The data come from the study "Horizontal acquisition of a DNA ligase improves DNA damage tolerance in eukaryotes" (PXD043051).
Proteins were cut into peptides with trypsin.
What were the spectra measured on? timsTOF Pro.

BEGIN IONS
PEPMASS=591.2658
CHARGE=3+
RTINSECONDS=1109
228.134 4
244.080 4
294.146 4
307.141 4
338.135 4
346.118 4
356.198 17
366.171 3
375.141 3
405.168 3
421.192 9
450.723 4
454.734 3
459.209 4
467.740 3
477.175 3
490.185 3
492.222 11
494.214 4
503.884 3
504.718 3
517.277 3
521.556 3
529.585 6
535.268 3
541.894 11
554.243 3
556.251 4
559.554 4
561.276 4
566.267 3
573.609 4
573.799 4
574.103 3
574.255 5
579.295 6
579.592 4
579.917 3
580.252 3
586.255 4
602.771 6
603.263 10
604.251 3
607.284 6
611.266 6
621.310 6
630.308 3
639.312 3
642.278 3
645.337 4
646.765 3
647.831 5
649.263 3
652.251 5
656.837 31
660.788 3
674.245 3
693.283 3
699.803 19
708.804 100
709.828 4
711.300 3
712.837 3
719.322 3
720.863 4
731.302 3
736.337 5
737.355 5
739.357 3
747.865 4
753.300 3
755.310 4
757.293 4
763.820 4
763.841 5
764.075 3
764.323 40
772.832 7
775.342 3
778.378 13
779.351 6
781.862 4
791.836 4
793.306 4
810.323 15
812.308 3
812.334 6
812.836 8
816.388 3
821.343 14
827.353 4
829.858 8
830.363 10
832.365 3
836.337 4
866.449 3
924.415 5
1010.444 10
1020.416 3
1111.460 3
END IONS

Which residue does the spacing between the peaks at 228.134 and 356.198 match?
Here the gap is 128.064, a match for glutamine (Q) with its residue mass of 128.059.

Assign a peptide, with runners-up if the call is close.
LNQPDGHSLGTC(cam)ANC(cam)K
Probability correct: 0.99

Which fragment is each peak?
y2 307.14, y3 421.19, y4 492.22, y5 652.25, y6 753.30, y7 810.32, y9 1010.44, y10²⁺ 574.26, y11²⁺ 602.77, y13²⁺ 708.80, y14²⁺ 772.83, y15²⁺ 829.86, b2 228.13, b3 356.20, y7-NH3 793.31, y13-H2O²⁺ 699.80, y14-H2O²⁺ 763.82, y14-NH3²⁺ 764.32, y15-NH3²⁺ 821.34, b6-H2O 607.28, b8-NH3 832.37, internal-C(cam)AN 346.12, y15²⁺ M+1 830.36

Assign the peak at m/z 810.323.
mz=810.323; ion=y7; description=the last 7 residues (GTCANCK), charge 1+

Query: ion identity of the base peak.
The annotation at m/z 708.804 is y13²⁺, which stands for the last 13 residues (PDGHSLGTCANCK), charge 2+.